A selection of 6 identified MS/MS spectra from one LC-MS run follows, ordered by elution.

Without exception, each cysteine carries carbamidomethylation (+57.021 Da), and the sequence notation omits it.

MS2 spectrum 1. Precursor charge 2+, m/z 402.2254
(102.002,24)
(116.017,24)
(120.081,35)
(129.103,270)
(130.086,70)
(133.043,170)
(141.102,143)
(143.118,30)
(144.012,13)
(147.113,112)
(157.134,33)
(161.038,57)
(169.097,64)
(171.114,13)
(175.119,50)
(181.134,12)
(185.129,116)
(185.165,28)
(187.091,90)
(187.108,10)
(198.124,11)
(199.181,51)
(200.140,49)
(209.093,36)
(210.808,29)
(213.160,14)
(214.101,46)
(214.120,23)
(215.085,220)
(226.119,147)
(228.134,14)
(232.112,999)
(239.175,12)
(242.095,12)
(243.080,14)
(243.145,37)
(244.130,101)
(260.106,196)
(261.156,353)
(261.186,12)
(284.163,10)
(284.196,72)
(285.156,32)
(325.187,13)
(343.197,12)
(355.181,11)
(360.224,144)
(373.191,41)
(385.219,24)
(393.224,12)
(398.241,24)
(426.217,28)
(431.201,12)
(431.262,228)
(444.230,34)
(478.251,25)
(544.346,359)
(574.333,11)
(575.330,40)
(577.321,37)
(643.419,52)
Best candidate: CVIAVNK
Confidence: 99%
Lower-ranked matches: none found
PTMs: only the fixed ones
Precursor error: -1.1 ppm
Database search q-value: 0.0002
Source protein: Cytosol non-specific dipeptidase (pepD, Q189Q4)
Ion assignments: y1-H2O (129.103) | y1-NH3 (130.086) | a1 (133.043) | internal-AV-CO (143.118) | y1 (147.113) | internal-IA-CO (157.134) | internal-AV (171.114) | internal-IA (185.129) | internal-VI-CO (185.165) | internal-VI (213.160) | internal-VN (214.120) | a2 (232.112) | b2-H2O (242.095) | y2-H2O (243.145) | y2-NH3 (244.130) | b2 (260.106) | y2 (261.156) | internal-VIA (284.196) | internal-AVN (285.156) | y3-NH3 (343.197) | b3-H2O (355.181) | y3 (360.224) | b3 (373.191) | precursor-H2O^2 (393.224) | internal-IAVN (398.241) | b4-H2O (426.217) | y4 (431.262) | b4 (444.230) | y5 (544.346) | y6 (643.419)

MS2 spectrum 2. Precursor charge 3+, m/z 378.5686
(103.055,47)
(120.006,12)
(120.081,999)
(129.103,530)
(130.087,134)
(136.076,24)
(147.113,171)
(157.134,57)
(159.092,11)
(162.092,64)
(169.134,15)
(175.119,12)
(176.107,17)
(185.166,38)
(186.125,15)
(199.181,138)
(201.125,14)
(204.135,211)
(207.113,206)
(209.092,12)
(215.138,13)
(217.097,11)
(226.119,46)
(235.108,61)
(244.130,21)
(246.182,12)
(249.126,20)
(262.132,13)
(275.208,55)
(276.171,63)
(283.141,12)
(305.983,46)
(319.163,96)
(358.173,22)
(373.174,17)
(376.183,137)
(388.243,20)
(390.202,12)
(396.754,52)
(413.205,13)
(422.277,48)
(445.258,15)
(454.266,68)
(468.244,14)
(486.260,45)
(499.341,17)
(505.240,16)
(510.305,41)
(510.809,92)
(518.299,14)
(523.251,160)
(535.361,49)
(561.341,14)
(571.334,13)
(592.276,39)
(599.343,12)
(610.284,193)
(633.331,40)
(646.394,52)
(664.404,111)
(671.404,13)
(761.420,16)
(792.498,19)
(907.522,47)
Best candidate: LLDKELFKK
Confidence: 99%
Lower-ranked matches: none found
PTMs: none
Precursor error: -1.4 ppm
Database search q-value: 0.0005
Source protein: Stage III sporulation protein AA (spoIIIAA, Q18B54)
Ion assignments: F immonium (120.081) | y1-H2O (129.103) | y1-NH3 (130.087) | y1 (147.113) | a2 (199.181) | internal-DK (244.130) | y2 (275.208) | internal-FK (276.171) | internal-DKE (373.174) | y6-NH3^2 (388.243) | internal-ELF (390.202) | y6^2 (396.754) | y3 (422.277) | y7-H2O^2 (445.258) | y7^2 (454.266) | internal-LDKE (486.260) | y8^2 (510.809) | internal-KELF (518.299) | y4 (535.361) | b5 (599.343) | y5-H2O (646.394) | y5 (664.404) | y6 (792.498) | y7 (907.522)

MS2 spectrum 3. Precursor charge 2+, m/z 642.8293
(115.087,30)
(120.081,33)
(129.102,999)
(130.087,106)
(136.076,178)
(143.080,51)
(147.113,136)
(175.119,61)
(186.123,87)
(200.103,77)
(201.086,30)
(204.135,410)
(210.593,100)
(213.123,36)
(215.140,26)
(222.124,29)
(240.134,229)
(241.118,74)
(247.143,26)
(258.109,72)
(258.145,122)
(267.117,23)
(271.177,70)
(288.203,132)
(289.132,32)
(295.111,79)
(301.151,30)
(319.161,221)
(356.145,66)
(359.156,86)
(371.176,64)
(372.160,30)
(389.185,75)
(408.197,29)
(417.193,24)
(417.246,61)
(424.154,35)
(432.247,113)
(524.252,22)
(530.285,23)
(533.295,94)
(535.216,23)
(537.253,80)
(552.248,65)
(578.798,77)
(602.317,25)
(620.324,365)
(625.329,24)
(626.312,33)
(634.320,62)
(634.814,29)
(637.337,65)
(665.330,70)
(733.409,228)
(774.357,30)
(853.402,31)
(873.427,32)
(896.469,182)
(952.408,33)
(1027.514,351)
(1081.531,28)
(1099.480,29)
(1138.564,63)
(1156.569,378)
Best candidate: KEMYISTLDGK
Confidence: 99%
Lower-ranked matches: none found
PTMs: none
Precursor error: +0.7 ppm
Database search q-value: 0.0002
Source protein: Dehydrogenase (CD630_32510, Q17ZZ6)
Ion assignments: y1-H2O (129.102) | y1-NH3 (130.087) | Y immonium (136.076) | y1 (147.113) | y2-H2O (186.123) | y2 (204.135) | internal-TL (215.140) | b2-H2O (240.134) | b2-NH3 (241.118) | b2 (258.145) | internal-MY-CO (267.117) | internal-MY (295.111) | y3-H2O (301.151) | y3 (319.161) | b3-H2O (371.176) | b3-NH3 (372.160) | b3 (389.185) | internal-MYI (408.197) | internal-EMY (424.154) | y4 (432.247) | a4 (524.252) | y5 (533.295) | b4-NH3 (535.216) | b4 (552.248) | y6-H2O (602.317) | y6 (620.324) | precursor-NH3^2 (634.320) | a5 (637.337) | b5 (665.330) | y7 (733.409) | b7 (853.402) | y8 (896.469) | y9 (1027.514) | b9 (1081.531) | y10 (1156.569)

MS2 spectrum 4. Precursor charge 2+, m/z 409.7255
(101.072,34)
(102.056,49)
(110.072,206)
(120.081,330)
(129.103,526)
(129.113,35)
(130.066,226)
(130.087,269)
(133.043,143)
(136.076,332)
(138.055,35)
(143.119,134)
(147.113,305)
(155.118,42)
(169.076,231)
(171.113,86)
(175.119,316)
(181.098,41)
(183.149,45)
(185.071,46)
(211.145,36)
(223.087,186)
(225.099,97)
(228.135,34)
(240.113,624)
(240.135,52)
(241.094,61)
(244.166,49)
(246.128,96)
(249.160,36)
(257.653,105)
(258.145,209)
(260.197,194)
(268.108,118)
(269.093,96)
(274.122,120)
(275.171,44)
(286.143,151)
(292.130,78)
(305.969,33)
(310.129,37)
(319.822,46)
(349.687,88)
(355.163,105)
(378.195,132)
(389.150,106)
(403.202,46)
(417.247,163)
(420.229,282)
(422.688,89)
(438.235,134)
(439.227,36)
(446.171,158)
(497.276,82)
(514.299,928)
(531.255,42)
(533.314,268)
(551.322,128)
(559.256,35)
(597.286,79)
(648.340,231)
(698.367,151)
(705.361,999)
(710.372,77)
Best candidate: LGDLCLK
Confidence: 90%
Lower-ranked matches: none found
PTMs: only the fixed ones
Precursor error: -0.4 ppm
Ion assignments: y1-H2O (129.103) | y1-NH3 (130.087) | C(cam) immonium (133.043) | a2 (143.119) | y1 (147.113) | b2 (171.113) | a3 (258.145) | y2 (260.197) | b3 (286.143) | internal-DLC (389.150) | y3-NH3 (403.202) | y3 (420.229) | internal-GDLC (446.171) | y4 (533.314) | b5 (559.256) | y5 (648.340) | y6 (705.361)

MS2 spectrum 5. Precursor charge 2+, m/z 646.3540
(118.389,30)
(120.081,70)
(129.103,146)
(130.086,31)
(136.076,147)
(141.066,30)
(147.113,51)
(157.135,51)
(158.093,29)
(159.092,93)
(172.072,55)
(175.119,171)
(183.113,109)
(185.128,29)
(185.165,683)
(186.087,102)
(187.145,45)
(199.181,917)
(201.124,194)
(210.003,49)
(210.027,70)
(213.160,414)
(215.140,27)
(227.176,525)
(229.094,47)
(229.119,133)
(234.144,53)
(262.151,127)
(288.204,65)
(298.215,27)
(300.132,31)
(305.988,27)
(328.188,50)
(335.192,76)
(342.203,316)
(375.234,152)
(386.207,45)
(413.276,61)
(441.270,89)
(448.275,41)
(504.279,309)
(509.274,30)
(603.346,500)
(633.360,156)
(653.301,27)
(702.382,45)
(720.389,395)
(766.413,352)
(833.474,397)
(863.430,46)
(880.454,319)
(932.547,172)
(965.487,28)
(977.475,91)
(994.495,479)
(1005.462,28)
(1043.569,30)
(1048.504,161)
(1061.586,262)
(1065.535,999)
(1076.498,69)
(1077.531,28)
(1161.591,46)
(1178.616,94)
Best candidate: LLANNYVELSR
Confidence: 99%
Lower-ranked matches: none found
PTMs: none
Precursor error: +0.2 ppm
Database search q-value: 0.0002
Source protein: 4-hydroxybutyrate dehydrogenase (4-hydroxybutanoate:NAD+ oxidoreductase) (4hbD, Q185L3)
Ion assignments: Y immonium (136.076) | internal-LA-CO (157.135) | y1-NH3 (158.093) | y1 (175.119) | internal-LS-H2O (183.113) | internal-LA (185.128) | internal-AN (186.087) | a2 (199.181) | internal-LS (201.124) | b2 (227.176) | internal-NN (229.094) | internal-VE (229.119) | y2 (262.151) | b3 (298.215) | internal-ANN (300.132) | internal-VEL (342.203) | y3 (375.234) | y4 (504.279) | b5-NH3 (509.274) | y5 (603.346) | y6 (766.413) | y7-NH3 (863.430) | y7 (880.454) | y8-NH3 (977.475) | y8 (994.495) | y9-NH3 (1048.504) | y9 (1065.535) | y10-NH3 (1161.591) | y10 (1178.616)

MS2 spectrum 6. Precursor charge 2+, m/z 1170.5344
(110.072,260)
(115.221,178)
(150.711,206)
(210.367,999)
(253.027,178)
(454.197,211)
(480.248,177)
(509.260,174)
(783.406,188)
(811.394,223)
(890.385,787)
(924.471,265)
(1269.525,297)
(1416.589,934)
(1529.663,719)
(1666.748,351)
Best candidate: ATTESLAHLFTYDSCYGTFR
Confidence: 90%
Lower-ranked matches: none found
PTMs: only the fixed ones
Precursor error: +0.6 ppm
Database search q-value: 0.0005
Source protein: Glyceraldehyde-3-phosphate dehydrogenase (gapB, Q186X6)
Ion assignments: H immonium (110.072) | y4 (480.248) | b8 (811.394) | y7 (890.385) | b9 (924.471) | y10 (1269.525) | y11 (1416.589) | y12 (1529.663) | y13 (1666.748)

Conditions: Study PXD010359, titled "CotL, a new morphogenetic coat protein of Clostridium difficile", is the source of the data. The analysed material came from Clostridioides difficile 630. The sample: strain: 630; material: spores; extract: total spore proteins, urea 8 M. For digestion, trypsin was used. Instrument: Q Exactive HF (fragmentation by HCD).